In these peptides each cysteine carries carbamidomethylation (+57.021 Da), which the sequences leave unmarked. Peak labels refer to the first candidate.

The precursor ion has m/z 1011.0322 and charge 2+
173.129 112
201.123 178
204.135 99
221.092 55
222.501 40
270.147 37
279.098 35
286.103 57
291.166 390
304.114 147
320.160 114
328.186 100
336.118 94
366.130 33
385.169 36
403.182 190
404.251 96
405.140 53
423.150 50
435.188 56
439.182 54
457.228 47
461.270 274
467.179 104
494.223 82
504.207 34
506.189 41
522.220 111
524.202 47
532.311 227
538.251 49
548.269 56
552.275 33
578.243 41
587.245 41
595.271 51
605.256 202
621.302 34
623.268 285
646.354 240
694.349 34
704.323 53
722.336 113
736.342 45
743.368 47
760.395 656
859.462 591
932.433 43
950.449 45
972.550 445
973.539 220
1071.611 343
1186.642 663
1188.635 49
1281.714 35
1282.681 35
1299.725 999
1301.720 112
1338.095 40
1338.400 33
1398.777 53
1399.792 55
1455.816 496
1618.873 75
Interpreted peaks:
a2	173.129
b2	201.123
y2	204.135
YG internal	221.092
b3-H2O	270.147
DY internal	279.098
TSD-H2O internal	286.103
y3	291.166
TSD internal	304.114
YGV internal	320.160
VLD internal	328.186
DYG internal	336.118
SDY internal	366.130
b4-H2O	385.169
b4	403.182
y4	404.251
SDYG internal	423.150
DYGV internal	435.188
y5	461.270
TSDY internal	467.179
y6	532.311
a6	595.271
b6-H2O	605.256
b6	623.268
y7	646.354
b7-H2O	704.323
b7	722.336
y8-NH3	743.368
y8	760.395
y9	859.462
b9-H2O	932.433
b9	950.449
y10	972.550
y11	1071.611
y12	1186.642
y13-H2O	1281.714
y13	1299.725
y15	1455.816
y16	1618.873
Possible peptides: {"VTSDYGVLDVLVNNAGISGK": "firm"}
Formula: C88H145N23O31; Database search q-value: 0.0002; From protein: Short chain dehydrogenase (BJF96_g10302, A0AA45AH17); Stretches of unproven order: V1-T2, S3-D4, G19-K20

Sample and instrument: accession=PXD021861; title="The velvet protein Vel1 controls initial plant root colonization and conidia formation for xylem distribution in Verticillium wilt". The sample was prepared from Verticillium dahliae JR2. The sample: strain: JR2; material: mycelium; medium: potato dextrose medium; time: 72 h growth; extract: GFP-Trap affinity pull-down. Protease used: trypsin. Instrument for these spectra: Q Exactive HF. Fragment m/z values are singly charged equivalents where a charge could be assigned, and as recorded otherwise.